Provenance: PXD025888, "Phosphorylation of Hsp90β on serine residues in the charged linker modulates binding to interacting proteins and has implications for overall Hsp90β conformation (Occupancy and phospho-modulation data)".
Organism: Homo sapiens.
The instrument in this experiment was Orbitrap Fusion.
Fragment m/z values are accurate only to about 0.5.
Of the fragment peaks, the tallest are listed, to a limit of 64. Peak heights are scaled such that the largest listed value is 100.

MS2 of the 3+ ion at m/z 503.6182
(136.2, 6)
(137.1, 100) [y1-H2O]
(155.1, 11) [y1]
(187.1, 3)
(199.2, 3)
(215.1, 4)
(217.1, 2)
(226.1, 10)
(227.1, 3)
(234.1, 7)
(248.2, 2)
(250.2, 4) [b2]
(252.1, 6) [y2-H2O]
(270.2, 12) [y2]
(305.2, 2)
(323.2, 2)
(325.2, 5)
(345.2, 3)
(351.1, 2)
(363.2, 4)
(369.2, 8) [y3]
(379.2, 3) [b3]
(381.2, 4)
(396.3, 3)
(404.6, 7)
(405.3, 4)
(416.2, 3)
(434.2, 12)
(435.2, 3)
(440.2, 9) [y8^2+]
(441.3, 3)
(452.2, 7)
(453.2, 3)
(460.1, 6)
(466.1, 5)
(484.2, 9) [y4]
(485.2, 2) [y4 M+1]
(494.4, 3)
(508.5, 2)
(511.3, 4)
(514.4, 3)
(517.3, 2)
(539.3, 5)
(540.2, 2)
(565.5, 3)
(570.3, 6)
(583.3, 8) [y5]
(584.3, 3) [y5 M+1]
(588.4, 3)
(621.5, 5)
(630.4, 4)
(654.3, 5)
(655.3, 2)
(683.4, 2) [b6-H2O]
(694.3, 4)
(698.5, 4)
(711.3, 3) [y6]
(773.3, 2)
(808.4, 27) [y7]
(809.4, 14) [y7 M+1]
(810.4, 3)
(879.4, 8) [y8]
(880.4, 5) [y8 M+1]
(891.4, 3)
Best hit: LK[+8.0142]EDK[+8.0142]APQVDVDK[+8.0142]
Probability correct: 0.99
Not ruled out: none close
Mods: a heavy SILAC label on K2, a heavy SILAC label on K5 and a heavy SILAC label on K13
Error: +1.3 ppm
Source protein: Glycine--tRNA ligase (GARS1, P41250)
Protein's organism: Homo sapiens